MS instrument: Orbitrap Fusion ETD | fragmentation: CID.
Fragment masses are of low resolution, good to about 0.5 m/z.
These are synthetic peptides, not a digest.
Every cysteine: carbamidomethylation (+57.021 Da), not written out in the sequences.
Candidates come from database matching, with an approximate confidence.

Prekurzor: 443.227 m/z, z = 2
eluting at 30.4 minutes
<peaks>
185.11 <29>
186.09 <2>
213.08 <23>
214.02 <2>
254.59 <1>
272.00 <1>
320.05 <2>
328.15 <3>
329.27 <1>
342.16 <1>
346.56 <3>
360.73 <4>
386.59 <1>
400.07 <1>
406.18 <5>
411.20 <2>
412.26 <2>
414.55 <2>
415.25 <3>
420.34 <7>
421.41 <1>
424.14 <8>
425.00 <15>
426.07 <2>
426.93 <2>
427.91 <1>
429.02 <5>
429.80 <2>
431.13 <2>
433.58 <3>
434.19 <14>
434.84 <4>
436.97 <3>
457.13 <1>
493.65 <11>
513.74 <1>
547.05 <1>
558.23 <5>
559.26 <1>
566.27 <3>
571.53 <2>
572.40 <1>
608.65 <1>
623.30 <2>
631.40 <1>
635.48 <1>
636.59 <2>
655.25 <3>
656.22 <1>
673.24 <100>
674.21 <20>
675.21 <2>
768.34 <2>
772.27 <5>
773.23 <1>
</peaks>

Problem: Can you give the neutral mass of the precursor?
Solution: The neutral mass is 884.439 Da, from (m/z − 1.00728) × 2.

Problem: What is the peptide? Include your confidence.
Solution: LVDTHGPF (0.99)

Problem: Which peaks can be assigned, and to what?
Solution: a2 (185.11), b2 (213.08), y3 (320.05), b3 (328.15), prec-H2O(2+) (434.19), y5 (558.23), y5 isotope (559.26), b5 (566.27), y6-H2O (655.25), y6-H2O isotope (656.22), y6 (673.24), y6 isotope (674.21), y7 (772.27), y7 isotope (773.23)